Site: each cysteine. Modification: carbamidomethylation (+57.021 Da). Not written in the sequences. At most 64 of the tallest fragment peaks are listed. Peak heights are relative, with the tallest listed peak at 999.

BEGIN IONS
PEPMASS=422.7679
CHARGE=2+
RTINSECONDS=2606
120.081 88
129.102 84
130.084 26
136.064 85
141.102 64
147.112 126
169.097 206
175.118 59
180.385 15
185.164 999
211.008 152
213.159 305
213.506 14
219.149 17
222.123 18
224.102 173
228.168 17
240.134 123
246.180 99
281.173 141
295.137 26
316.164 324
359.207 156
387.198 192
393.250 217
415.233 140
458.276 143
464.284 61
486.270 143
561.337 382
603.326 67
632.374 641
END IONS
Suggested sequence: VIAPAFVK
Estimated confidence: firm
PTMs: none; Formula: C42H69N9O9; Explained intensity: 76%; Bond coverage: 6 of 7; Protein's organism: Saccharomyces cerevisiae; Peptide ends: one end was not made by the enzyme; Stretches of unproven order: V1-I2
Identified fragments:
imm. F: 120.081
y1-H2O: 129.102
y1-NH3: 130.084
int. AP-CO: 141.102
y1: 147.112
int. AP: 169.097
a2: 185.164
b2: 213.159
y2-H2O: 228.168
int. APA: 240.134
y2: 246.180
y5^2: 281.173
int. PAF: 316.164
y3: 393.250
int. PAFV: 415.233
y4: 464.284
y5: 561.337
y6: 632.374

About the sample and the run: Organism of origin: Homo sapiens. Conditions of this sample: material: cancer cell line. Proteins were subjected to digestion with trypsin. Measured on Q Exactive Plus.